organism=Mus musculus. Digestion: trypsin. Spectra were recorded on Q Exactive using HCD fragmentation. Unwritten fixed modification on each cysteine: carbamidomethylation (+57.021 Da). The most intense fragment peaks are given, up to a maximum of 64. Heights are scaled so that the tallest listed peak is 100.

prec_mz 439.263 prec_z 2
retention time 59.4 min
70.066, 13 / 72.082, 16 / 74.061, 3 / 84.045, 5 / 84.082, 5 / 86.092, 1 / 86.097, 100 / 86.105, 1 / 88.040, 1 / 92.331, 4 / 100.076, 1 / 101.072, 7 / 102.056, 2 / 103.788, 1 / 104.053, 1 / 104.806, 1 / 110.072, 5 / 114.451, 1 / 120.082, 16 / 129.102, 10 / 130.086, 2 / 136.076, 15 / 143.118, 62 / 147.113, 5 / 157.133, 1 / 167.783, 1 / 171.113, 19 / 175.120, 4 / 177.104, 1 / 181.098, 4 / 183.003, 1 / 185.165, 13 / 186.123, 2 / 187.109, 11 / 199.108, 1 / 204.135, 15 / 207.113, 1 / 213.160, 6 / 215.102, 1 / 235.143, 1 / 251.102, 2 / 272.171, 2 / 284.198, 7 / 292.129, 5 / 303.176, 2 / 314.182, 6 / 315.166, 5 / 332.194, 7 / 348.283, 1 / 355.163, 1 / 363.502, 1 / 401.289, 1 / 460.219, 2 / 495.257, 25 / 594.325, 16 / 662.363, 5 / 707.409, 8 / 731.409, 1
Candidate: LGLKFDGK (leaning, 80%) / something unlisted (doubtful, 20%)
Observed mass: 876.511 Da
Peak identities: 147.11 (y1); 204.14 (y2); 594.33 (y5); 707.41 (y6); 171.11 (b2); 284.20 (b3); 731.41 (b7); 129.10 (y1-H2O); 130.09 (y1-NH3); 186.12 (y2-H2O); 187.11 (y2-NH3); 143.12 (a2); 84.08 (imm(K-NH3)); 86.10 (imm(L/I)); 88.04 (imm(D)); 120.08 (imm(F))